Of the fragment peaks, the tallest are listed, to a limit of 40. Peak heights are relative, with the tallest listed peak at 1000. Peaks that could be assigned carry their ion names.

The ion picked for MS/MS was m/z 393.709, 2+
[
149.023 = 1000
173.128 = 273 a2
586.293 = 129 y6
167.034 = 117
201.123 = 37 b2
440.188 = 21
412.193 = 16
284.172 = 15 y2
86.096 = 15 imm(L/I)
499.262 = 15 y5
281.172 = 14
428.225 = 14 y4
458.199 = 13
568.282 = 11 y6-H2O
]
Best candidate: SISASGHK
Match probability: 99%
Close rivals: none
Modified residues: none | Molecular formula: C32H55N11O12 | Calculated mass: 785.4032 Da | Share of listed intensity explained: 30% | Cleavages seen: 4 of 7 | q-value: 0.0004

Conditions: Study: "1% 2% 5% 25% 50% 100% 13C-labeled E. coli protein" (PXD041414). Sample origin: Escherichia coli. The protease here was trypsin. Instrument: Orbitrap Fusion; fragmentation: HCD.